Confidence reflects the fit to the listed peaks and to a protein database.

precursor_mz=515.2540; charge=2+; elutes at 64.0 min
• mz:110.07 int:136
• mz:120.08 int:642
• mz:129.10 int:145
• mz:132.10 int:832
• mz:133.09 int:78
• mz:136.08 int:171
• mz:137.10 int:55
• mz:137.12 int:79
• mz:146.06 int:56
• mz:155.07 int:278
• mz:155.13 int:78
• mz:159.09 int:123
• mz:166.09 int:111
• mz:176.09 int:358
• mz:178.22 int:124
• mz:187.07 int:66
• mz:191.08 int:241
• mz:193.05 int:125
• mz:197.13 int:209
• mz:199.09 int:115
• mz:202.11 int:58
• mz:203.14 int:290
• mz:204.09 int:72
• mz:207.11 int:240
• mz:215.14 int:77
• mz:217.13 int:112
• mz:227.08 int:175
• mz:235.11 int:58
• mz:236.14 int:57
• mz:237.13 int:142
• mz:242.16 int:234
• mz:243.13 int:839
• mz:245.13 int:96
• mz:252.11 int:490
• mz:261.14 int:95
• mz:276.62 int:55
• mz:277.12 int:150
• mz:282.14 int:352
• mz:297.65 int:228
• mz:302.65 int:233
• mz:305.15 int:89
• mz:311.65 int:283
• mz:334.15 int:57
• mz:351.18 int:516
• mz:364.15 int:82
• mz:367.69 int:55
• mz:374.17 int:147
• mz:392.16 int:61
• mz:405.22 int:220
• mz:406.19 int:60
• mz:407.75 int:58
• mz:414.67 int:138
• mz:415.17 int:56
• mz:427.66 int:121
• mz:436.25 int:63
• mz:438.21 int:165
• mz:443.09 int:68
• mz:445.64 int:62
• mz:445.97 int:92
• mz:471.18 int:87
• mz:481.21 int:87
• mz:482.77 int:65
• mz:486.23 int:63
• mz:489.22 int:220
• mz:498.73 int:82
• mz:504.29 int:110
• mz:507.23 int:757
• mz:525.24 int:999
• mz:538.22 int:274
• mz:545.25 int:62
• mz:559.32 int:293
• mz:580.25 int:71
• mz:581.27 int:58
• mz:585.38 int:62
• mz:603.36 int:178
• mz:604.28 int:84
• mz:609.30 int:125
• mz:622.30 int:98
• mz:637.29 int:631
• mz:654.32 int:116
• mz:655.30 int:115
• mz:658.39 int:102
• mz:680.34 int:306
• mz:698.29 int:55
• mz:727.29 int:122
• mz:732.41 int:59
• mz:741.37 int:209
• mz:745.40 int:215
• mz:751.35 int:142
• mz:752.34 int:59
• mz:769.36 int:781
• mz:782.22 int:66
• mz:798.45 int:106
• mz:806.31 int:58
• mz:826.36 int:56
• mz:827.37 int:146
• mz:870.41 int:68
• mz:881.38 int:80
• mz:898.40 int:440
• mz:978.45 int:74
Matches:
1) NHVSSPFEL (prob. 99%)
Mods: none | Chemical formula: C46H68N12O15 | Matched intensity: 47% | Protein's organism: Homo sapiens | Order not fixed by the main ion series: N1-H2
Ion assignments: H immonium 110.07; F immonium 120.08; y1+ 132.10; internal-PF-CO 217.13; internal-HV 237.13; y2-H2O+ 243.13; internal-PF 245.13; b2+ 252.11; y2+ 261.14; internal-FE 277.12; b6-H2O++ 302.65; b6++ 311.65; b3-NH3+ 334.15; b3+ 351.18; internal-PFE 374.17; b4+ 438.21; b5-H2O+ 507.23; b5+ 525.24; b6-H2O+ 604.28; b6+ 622.30; a7+ 741.37; b7-H2O+ 751.35; b7+ 769.36; a8+ 870.41; b8-NH3+ 881.38; b8+ 898.40

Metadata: The sample was sourced from Homo sapiens. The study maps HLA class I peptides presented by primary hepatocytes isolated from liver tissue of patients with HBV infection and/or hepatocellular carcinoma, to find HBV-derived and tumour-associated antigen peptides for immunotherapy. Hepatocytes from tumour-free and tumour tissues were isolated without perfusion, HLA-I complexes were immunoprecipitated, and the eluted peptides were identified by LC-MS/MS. Sample details: extract: HLA-I bound peptides (immunoprecipitation). Enzyme field: none; sample not digested. Note that the data were acquired on Orbitrap Fusion Lumos with HCD fragmentation.